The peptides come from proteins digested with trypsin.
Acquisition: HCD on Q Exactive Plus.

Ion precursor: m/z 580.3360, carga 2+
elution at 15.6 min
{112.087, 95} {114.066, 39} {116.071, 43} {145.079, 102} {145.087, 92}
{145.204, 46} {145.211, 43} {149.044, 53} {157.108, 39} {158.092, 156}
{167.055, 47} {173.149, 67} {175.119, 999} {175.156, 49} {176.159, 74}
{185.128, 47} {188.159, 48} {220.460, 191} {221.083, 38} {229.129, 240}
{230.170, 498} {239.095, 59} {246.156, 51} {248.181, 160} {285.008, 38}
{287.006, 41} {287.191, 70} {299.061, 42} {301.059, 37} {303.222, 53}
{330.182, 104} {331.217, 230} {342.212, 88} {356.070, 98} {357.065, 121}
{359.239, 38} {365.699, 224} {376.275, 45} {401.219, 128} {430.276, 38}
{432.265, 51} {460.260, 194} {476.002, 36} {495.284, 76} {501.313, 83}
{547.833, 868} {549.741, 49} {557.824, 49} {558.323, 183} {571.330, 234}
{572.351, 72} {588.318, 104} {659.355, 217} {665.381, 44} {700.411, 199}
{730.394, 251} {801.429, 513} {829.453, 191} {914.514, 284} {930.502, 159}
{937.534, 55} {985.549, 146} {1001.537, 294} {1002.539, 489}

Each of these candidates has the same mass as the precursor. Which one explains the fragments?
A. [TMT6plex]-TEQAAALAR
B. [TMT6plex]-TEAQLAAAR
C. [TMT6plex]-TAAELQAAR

Best fit: A
Matched ions (b and y): 16 for A, 10 for B and 6 for C.

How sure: 0.99
Annotated peaks: y_1 (175.119); y_2 (246.156); y_3 (359.239); y_4 (430.276); y_5 (501.313); y_6 (572.351); y_7 (700.411); y_8 (829.453); b_1 (331.217); b_2 (460.260); b_3 (588.318); b_4 (659.355); b_5 (730.394); b_6 (801.429); b_7 (914.514); b_8 (985.549); y_1-H2O (157.108); y_1-NH3 (158.092); y_2-NH3 (229.129); y_3-NH3 (342.212); a_1 (303.222); a_2 (432.265); parent-H2O^2 (571.330); internal-AL (185.128); imm(R-NH3) (112.087); tag ion (230.170)